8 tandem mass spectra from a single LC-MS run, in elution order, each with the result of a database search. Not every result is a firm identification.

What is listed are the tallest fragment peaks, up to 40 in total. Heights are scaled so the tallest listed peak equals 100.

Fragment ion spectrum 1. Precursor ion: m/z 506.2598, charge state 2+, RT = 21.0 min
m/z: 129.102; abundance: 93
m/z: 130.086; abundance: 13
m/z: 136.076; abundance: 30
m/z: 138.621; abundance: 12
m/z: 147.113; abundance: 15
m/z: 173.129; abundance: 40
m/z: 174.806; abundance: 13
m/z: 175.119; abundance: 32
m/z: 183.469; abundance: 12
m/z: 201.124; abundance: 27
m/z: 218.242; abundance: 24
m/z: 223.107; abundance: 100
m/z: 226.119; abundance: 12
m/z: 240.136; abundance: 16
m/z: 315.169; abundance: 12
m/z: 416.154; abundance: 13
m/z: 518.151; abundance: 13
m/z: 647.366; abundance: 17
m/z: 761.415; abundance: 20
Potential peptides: none found
Precursor neutral mass: 1010.505 Da

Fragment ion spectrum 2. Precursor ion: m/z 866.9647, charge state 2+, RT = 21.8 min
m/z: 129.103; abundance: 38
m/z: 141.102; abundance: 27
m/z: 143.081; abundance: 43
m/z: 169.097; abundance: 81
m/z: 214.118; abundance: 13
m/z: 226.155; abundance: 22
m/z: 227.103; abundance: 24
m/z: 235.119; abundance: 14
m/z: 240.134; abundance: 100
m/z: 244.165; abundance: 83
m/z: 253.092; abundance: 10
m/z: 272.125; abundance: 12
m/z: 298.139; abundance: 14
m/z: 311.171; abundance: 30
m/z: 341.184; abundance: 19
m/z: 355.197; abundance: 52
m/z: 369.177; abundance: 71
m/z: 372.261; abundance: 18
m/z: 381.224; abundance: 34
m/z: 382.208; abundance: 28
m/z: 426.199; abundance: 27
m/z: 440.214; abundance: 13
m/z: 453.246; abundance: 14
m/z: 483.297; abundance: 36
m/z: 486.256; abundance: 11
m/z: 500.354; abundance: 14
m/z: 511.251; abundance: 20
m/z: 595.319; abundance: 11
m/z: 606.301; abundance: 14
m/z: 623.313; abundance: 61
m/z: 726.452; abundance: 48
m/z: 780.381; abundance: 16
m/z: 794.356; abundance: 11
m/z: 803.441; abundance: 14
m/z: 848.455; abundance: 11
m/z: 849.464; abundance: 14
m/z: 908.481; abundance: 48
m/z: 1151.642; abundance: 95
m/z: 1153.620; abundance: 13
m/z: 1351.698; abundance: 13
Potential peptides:
1. AAAPAAEPEAQPEKKPK | 99%
Monoisotopic mass: 1731.9155 Da | Mass error: -0.4 ppm | Explained intensity: 58% | Bond coverage: 10 of 16 | Precursor neutral mass: 1731.915 Da
Annotation:
m/z: 129.103; abundance: 38; annotation: y1-H2O
m/z: 141.102; abundance: 27; annotation: ?
m/z: 143.081; abundance: 43; annotation: b2
m/z: 169.097; abundance: 81; annotation: ?
m/z: 214.118; abundance: 13; annotation: b3
m/z: 226.155; abundance: 22; annotation: y2-H2O
m/z: 227.103; abundance: 24; annotation: ?
m/z: 235.119; abundance: 14; annotation: ?
m/z: 240.134; abundance: 100; annotation: int. AAP
m/z: 244.165; abundance: 83; annotation: y2
m/z: 253.092; abundance: 10; annotation: ?
m/z: 272.125; abundance: 12; annotation: int. AAE
m/z: 298.139; abundance: 14; annotation: int. AEP
m/z: 311.171; abundance: 30; annotation: b4
m/z: 341.184; abundance: 19; annotation: ?
m/z: 355.197; abundance: 52; annotation: int. PEK
m/z: 369.177; abundance: 71; annotation: int. PAAE
m/z: 372.261; abundance: 18; annotation: y3
m/z: 381.224; abundance: 34; annotation: ?
m/z: 382.208; abundance: 28; annotation: b5
m/z: 426.199; abundance: 27; annotation: int. PEAQ
m/z: 440.214; abundance: 13; annotation: ?
m/z: 453.246; abundance: 14; annotation: b6
m/z: 483.297; abundance: 36; annotation: ?
m/z: 486.256; abundance: 11; annotation: ?
m/z: 500.354; abundance: 14; annotation: y4
m/z: 511.251; abundance: 20; annotation: ?
m/z: 595.319; abundance: 11; annotation: ?
m/z: 606.301; abundance: 14; annotation: ?
m/z: 623.313; abundance: 61; annotation: ?
m/z: 726.452; abundance: 48; annotation: y6
m/z: 780.381; abundance: 16; annotation: ?
m/z: 794.356; abundance: 11; annotation: ?
m/z: 803.441; abundance: 14; annotation: ?
m/z: 848.455; abundance: 11; annotation: ?
m/z: 849.464; abundance: 14; annotation: ?
m/z: 908.481; abundance: 48; annotation: ?
m/z: 1151.642; abundance: 95; annotation: y10
m/z: 1153.620; abundance: 13; annotation: ?
m/z: 1351.698; abundance: 13; annotation: ?

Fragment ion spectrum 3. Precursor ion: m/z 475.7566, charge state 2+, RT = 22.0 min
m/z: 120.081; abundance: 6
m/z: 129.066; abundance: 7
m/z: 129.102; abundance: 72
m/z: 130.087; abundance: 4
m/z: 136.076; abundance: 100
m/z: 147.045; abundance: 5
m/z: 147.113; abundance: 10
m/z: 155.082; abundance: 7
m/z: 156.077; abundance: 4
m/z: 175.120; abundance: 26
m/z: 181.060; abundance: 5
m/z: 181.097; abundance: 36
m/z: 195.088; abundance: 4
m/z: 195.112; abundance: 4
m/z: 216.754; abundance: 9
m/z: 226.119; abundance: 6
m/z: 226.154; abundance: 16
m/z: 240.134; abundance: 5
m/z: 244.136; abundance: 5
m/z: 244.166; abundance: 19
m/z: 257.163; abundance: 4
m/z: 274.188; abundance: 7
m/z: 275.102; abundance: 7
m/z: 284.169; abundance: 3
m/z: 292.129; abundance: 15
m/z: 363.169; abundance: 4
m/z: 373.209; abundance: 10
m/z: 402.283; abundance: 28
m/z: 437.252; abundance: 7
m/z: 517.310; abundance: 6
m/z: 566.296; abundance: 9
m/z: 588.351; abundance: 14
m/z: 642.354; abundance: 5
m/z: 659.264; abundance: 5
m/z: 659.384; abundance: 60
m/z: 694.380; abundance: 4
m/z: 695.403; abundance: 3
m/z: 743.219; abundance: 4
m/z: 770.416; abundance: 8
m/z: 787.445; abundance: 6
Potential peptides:
1. YQAADKVR | 99%
Monoisotopic mass: 949.4981 Da | Mass error: +0.5 ppm | Explained intensity: 52% | Bond coverage: 7 of 7 | Precursor neutral mass: 949.499 Da
Annotation:
m/z: 120.081; abundance: 6; annotation: ?
m/z: 129.066; abundance: 7; annotation: ?
m/z: 129.102; abundance: 72; annotation: ?
m/z: 130.087; abundance: 4; annotation: ?
m/z: 136.076; abundance: 100; annotation: imm Y
m/z: 147.045; abundance: 5; annotation: ?
m/z: 147.113; abundance: 10; annotation: ?
m/z: 155.082; abundance: 7; annotation: ?
m/z: 156.077; abundance: 4; annotation: ?
m/z: 175.120; abundance: 26; annotation: y1
m/z: 181.060; abundance: 5; annotation: ?
m/z: 181.097; abundance: 36; annotation: ?
m/z: 195.088; abundance: 4; annotation: ?
m/z: 195.112; abundance: 4; annotation: ?
m/z: 216.754; abundance: 9; annotation: ?
m/z: 226.119; abundance: 6; annotation: ?
m/z: 226.154; abundance: 16; annotation: ?
m/z: 240.134; abundance: 5; annotation: ?
m/z: 244.136; abundance: 5; annotation: ?
m/z: 244.166; abundance: 19; annotation: ?
m/z: 257.163; abundance: 4; annotation: y2-NH3
m/z: 274.188; abundance: 7; annotation: y2
m/z: 275.102; abundance: 7; annotation: b2-NH3
m/z: 284.169; abundance: 3; annotation: ?
m/z: 292.129; abundance: 15; annotation: b2
m/z: 363.169; abundance: 4; annotation: b3
m/z: 373.209; abundance: 10; annotation: ?
m/z: 402.283; abundance: 28; annotation: y3
m/z: 437.252; abundance: 7; annotation: ?
m/z: 517.310; abundance: 6; annotation: y4
m/z: 566.296; abundance: 9; annotation: ?
m/z: 588.351; abundance: 14; annotation: y5
m/z: 642.354; abundance: 5; annotation: y6-NH3
m/z: 659.264; abundance: 5; annotation: ?
m/z: 659.384; abundance: 60; annotation: y6
m/z: 694.380; abundance: 4; annotation: ?
m/z: 695.403; abundance: 3; annotation: ?
m/z: 743.219; abundance: 4; annotation: ?
m/z: 770.416; abundance: 8; annotation: y7-NH3
m/z: 787.445; abundance: 6; annotation: y7

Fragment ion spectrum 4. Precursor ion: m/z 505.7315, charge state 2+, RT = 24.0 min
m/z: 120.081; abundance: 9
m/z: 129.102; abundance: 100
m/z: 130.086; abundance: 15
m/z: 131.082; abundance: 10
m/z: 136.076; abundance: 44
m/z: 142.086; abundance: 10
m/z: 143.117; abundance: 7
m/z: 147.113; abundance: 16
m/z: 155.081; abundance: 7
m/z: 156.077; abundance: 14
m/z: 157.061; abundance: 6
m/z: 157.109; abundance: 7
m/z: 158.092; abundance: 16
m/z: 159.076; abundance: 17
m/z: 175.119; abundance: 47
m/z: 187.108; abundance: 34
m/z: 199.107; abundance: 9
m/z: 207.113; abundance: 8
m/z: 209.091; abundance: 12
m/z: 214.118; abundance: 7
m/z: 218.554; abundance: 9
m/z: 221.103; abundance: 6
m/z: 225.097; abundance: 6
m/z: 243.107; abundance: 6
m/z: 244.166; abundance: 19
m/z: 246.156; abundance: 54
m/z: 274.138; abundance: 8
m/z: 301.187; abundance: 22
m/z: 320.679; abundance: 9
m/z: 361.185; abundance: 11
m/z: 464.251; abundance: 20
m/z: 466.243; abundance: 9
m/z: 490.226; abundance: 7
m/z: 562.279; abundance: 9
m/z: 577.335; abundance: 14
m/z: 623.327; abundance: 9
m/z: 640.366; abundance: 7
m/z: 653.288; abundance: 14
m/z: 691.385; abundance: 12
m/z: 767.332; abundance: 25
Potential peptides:
1. SGVNYEDAR | 98%
Monoisotopic mass: 1009.4465 Da | Mass error: +1.9 ppm | Explained intensity: 34% | Bond coverage: 6 of 8 | Precursor neutral mass: 1009.448 Da
Annotation:
m/z: 120.081; abundance: 9; annotation: ?
m/z: 129.102; abundance: 100; annotation: ?
m/z: 130.086; abundance: 15; annotation: ?
m/z: 131.082; abundance: 10; annotation: ?
m/z: 136.076; abundance: 44; annotation: imm Y
m/z: 142.086; abundance: 10; annotation: ?
m/z: 143.117; abundance: 7; annotation: ?
m/z: 147.113; abundance: 16; annotation: ?
m/z: 155.081; abundance: 7; annotation: ?
m/z: 156.077; abundance: 14; annotation: ?
m/z: 157.061; abundance: 6; annotation: ?
m/z: 157.109; abundance: 7; annotation: y1-H2O
m/z: 158.092; abundance: 16; annotation: y1-NH3
m/z: 159.076; abundance: 17; annotation: ?
m/z: 175.119; abundance: 47; annotation: y1
m/z: 187.108; abundance: 34; annotation: ?
m/z: 199.107; abundance: 9; annotation: ?
m/z: 207.113; abundance: 8; annotation: ?
m/z: 209.091; abundance: 12; annotation: ?
m/z: 214.118; abundance: 7; annotation: ?
m/z: 218.554; abundance: 9; annotation: ?
m/z: 221.103; abundance: 6; annotation: ?
m/z: 225.097; abundance: 6; annotation: ?
m/z: 243.107; abundance: 6; annotation: ?
m/z: 244.166; abundance: 19; annotation: ?
m/z: 246.156; abundance: 54; annotation: y2
m/z: 274.138; abundance: 8; annotation: ?
m/z: 301.187; abundance: 22; annotation: ?
m/z: 320.679; abundance: 9; annotation: ?
m/z: 361.185; abundance: 11; annotation: y3
m/z: 464.251; abundance: 20; annotation: ?
m/z: 466.243; abundance: 9; annotation: ?
m/z: 490.226; abundance: 7; annotation: y4
m/z: 562.279; abundance: 9; annotation: ?
m/z: 577.335; abundance: 14; annotation: ?
m/z: 623.327; abundance: 9; annotation: ?
m/z: 640.366; abundance: 7; annotation: ?
m/z: 653.288; abundance: 14; annotation: y5
m/z: 691.385; abundance: 12; annotation: ?
m/z: 767.332; abundance: 25; annotation: y6

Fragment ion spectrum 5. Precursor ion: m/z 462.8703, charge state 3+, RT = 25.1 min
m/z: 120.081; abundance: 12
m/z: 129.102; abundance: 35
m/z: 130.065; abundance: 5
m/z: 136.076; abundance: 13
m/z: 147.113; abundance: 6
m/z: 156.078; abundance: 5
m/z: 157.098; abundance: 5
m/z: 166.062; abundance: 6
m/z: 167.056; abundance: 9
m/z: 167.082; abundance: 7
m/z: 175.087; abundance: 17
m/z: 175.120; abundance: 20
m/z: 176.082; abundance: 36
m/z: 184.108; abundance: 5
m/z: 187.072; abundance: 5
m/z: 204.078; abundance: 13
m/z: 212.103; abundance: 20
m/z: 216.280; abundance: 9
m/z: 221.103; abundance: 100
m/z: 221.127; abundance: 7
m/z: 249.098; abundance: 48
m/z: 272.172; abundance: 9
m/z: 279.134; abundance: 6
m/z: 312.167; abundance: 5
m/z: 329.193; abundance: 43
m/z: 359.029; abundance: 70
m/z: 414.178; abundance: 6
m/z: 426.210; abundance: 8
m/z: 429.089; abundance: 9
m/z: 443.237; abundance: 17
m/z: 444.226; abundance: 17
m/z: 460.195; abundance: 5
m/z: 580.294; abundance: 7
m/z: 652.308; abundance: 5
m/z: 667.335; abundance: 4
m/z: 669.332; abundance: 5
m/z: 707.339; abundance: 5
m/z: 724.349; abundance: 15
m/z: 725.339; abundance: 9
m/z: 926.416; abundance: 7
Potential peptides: none found
Precursor neutral mass: 1385.589 Da

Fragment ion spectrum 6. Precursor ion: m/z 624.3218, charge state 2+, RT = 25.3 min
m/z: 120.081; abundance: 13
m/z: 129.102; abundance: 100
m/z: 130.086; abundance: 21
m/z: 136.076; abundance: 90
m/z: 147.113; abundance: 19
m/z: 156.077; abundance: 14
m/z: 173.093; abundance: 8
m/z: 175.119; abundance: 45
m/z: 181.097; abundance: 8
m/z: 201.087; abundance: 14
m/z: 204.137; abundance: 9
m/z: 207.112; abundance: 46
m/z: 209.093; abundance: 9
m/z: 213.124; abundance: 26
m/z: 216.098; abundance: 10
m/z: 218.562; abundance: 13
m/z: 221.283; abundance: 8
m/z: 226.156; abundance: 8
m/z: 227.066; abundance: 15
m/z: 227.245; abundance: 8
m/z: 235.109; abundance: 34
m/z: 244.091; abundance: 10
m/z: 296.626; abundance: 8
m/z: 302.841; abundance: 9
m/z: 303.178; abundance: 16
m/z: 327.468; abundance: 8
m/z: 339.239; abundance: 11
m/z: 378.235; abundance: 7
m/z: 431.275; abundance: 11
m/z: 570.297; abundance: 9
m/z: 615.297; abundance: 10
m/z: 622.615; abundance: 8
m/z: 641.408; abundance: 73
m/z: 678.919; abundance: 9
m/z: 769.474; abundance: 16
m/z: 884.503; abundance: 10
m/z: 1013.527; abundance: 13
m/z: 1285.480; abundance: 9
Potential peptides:
1. YAEDQPLKGAR | 99%
Monoisotopic mass: 1246.6306 Da | Mass error: -1.2 ppm | Explained intensity: 51% | Bond coverage: 7 of 10 | Precursor neutral mass: 1246.629 Da
Annotation:
m/z: 120.081; abundance: 13; annotation: ?
m/z: 129.102; abundance: 100; annotation: ?
m/z: 130.086; abundance: 21; annotation: ?
m/z: 136.076; abundance: 90; annotation: imm Y
m/z: 147.113; abundance: 19; annotation: ?
m/z: 156.077; abundance: 14; annotation: ?
m/z: 173.093; abundance: 8; annotation: int. AE-CO
m/z: 175.119; abundance: 45; annotation: y1
m/z: 181.097; abundance: 8; annotation: ?
m/z: 201.087; abundance: 14; annotation: int. AE
m/z: 204.137; abundance: 9; annotation: ?
m/z: 207.112; abundance: 46; annotation: a2
m/z: 209.093; abundance: 9; annotation: ?
m/z: 213.124; abundance: 26; annotation: ?
m/z: 216.098; abundance: 10; annotation: ?
m/z: 218.562; abundance: 13; annotation: ?
m/z: 221.283; abundance: 8; annotation: ?
m/z: 226.156; abundance: 8; annotation: ?
m/z: 227.066; abundance: 15; annotation: ?
m/z: 227.245; abundance: 8; annotation: ?
m/z: 235.109; abundance: 34; annotation: b2
m/z: 244.091; abundance: 10; annotation: ?
m/z: 296.626; abundance: 8; annotation: ?
m/z: 302.841; abundance: 9; annotation: ?
m/z: 303.178; abundance: 16; annotation: y3
m/z: 327.468; abundance: 8; annotation: ?
m/z: 339.239; abundance: 11; annotation: int. PLK
m/z: 378.235; abundance: 7; annotation: ?
m/z: 431.275; abundance: 11; annotation: y4
m/z: 570.297; abundance: 9; annotation: ?
m/z: 615.297; abundance: 10; annotation: ?
m/z: 622.615; abundance: 8; annotation: ?
m/z: 641.408; abundance: 73; annotation: y6
m/z: 678.919; abundance: 9; annotation: ?
m/z: 769.474; abundance: 16; annotation: y7
m/z: 884.503; abundance: 10; annotation: y8
m/z: 1013.527; abundance: 13; annotation: y9
m/z: 1285.480; abundance: 9; annotation: ?

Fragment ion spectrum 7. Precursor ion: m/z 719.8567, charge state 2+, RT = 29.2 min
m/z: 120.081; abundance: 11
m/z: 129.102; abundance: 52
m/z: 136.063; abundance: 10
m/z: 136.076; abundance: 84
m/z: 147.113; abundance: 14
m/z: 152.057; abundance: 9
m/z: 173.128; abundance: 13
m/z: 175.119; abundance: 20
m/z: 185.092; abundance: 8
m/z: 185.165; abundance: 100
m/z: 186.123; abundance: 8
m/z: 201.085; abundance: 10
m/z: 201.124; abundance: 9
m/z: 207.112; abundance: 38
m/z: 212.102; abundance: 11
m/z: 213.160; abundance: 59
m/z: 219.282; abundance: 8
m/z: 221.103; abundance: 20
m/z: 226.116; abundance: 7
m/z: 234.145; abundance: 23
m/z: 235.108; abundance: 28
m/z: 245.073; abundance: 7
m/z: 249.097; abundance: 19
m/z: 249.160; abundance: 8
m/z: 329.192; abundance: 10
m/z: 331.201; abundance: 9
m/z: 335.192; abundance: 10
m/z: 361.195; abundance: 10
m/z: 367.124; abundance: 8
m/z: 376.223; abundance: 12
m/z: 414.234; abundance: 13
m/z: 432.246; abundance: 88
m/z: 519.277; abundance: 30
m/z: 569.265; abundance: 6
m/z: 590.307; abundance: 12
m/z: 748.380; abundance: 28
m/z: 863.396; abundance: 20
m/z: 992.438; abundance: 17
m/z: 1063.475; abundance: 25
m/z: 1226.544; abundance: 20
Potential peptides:
1. VIYAEDGTASPTSK | 99%
Monoisotopic mass: 1437.6987 Da | Mass error: +0.1 ppm | Explained intensity: 77% | Bond coverage: 11 of 13 | Precursor neutral mass: 1437.699 Da
Annotation:
m/z: 120.081; abundance: 11; annotation: ?
m/z: 129.102; abundance: 52; annotation: y1-H2O
m/z: 136.063; abundance: 10; annotation: ?
m/z: 136.076; abundance: 84; annotation: imm Y
m/z: 147.113; abundance: 14; annotation: y1
m/z: 152.057; abundance: 9; annotation: ?
m/z: 173.128; abundance: 13; annotation: ?
m/z: 175.119; abundance: 20; annotation: ?
m/z: 185.092; abundance: 8; annotation: int. SP
m/z: 185.165; abundance: 100; annotation: a2
m/z: 186.123; abundance: 8; annotation: ?
m/z: 201.085; abundance: 10; annotation: int. AE
m/z: 201.124; abundance: 9; annotation: ?
m/z: 207.112; abundance: 38; annotation: int. YA-CO
m/z: 212.102; abundance: 11; annotation: ?
m/z: 213.160; abundance: 59; annotation: b2
m/z: 219.282; abundance: 8; annotation: ?
m/z: 221.103; abundance: 20; annotation: ?
m/z: 226.116; abundance: 7; annotation: ?
m/z: 234.145; abundance: 23; annotation: y2
m/z: 235.108; abundance: 28; annotation: int. YA
m/z: 245.073; abundance: 7; annotation: ?
m/z: 249.097; abundance: 19; annotation: ?
m/z: 249.160; abundance: 8; annotation: ?
m/z: 329.192; abundance: 10; annotation: ?
m/z: 331.201; abundance: 9; annotation: ?
m/z: 335.192; abundance: 10; annotation: y3
m/z: 361.195; abundance: 10; annotation: ?
m/z: 367.124; abundance: 8; annotation: ?
m/z: 376.223; abundance: 12; annotation: b3
m/z: 414.234; abundance: 13; annotation: y4-H2O
m/z: 432.246; abundance: 88; annotation: y4
m/z: 519.277; abundance: 30; annotation: y5
m/z: 569.265; abundance: 6; annotation: ?
m/z: 590.307; abundance: 12; annotation: y6
m/z: 748.380; abundance: 28; annotation: y8
m/z: 863.396; abundance: 20; annotation: y9
m/z: 992.438; abundance: 17; annotation: y10
m/z: 1063.475; abundance: 25; annotation: y11
m/z: 1226.544; abundance: 20; annotation: y12

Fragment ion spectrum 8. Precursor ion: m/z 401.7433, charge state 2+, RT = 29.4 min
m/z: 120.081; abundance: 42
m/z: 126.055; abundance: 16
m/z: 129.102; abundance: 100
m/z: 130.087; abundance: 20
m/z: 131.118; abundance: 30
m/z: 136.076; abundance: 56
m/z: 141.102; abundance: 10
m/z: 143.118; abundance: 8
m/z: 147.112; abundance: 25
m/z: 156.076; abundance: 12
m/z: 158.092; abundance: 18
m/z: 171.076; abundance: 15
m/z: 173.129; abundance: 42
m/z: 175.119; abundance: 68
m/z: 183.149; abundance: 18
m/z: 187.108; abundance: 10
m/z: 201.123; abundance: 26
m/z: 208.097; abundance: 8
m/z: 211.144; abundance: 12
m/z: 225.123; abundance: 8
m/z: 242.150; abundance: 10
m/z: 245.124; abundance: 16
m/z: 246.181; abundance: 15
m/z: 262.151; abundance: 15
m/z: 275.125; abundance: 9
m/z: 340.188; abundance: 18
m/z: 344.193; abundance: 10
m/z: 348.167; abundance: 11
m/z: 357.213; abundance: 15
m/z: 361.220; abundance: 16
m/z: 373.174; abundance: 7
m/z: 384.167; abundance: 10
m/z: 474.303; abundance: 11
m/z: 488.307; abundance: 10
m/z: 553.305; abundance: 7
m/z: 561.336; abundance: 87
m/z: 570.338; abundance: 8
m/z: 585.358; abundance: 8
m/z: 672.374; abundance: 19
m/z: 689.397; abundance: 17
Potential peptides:
1. LQSIVSR | 98%
Monoisotopic mass: 801.4709 Da | Mass error: +1.5 ppm | Explained intensity: 34% | Bond coverage: 6 of 6 | Precursor neutral mass: 801.472 Da
Annotation:
m/z: 120.081; abundance: 42; annotation: ?
m/z: 126.055; abundance: 16; annotation: ?
m/z: 129.102; abundance: 100; annotation: ?
m/z: 130.087; abundance: 20; annotation: ?
m/z: 131.118; abundance: 30; annotation: ?
m/z: 136.076; abundance: 56; annotation: ?
m/z: 141.102; abundance: 10; annotation: ?
m/z: 143.118; abundance: 8; annotation: ?
m/z: 147.112; abundance: 25; annotation: ?
m/z: 156.076; abundance: 12; annotation: ?
m/z: 158.092; abundance: 18; annotation: y1-NH3
m/z: 171.076; abundance: 15; annotation: ?
m/z: 173.129; abundance: 42; annotation: ?
m/z: 175.119; abundance: 68; annotation: y1
m/z: 183.149; abundance: 18; annotation: ?
m/z: 187.108; abundance: 10; annotation: ?
m/z: 201.123; abundance: 26; annotation: ?
m/z: 208.097; abundance: 8; annotation: ?
m/z: 211.144; abundance: 12; annotation: ?
m/z: 225.123; abundance: 8; annotation: b2-NH3
m/z: 242.150; abundance: 10; annotation: b2
m/z: 245.124; abundance: 16; annotation: y2-NH3
m/z: 246.181; abundance: 15; annotation: ?
m/z: 262.151; abundance: 15; annotation: y2
m/z: 275.125; abundance: 9; annotation: ?
m/z: 340.188; abundance: 18; annotation: ?
m/z: 344.193; abundance: 10; annotation: y3-NH3
m/z: 348.167; abundance: 11; annotation: ?
m/z: 357.213; abundance: 15; annotation: ?
m/z: 361.220; abundance: 16; annotation: y3
m/z: 373.174; abundance: 7; annotation: ?
m/z: 384.167; abundance: 10; annotation: ?
m/z: 474.303; abundance: 11; annotation: y4
m/z: 488.307; abundance: 10; annotation: ?
m/z: 553.305; abundance: 7; annotation: ?
m/z: 561.336; abundance: 87; annotation: y5
m/z: 570.338; abundance: 8; annotation: ?
m/z: 585.358; abundance: 8; annotation: ?
m/z: 672.374; abundance: 19; annotation: y6-NH3
m/z: 689.397; abundance: 17; annotation: y6

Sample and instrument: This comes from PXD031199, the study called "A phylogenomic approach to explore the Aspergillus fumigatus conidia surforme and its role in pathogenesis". Conditions of this sample: material: conidial surface peptides (trypsin shaving); medium: potato dextrose agar. Protein cleavage by trypsin. Acquired on Q Exactive HF.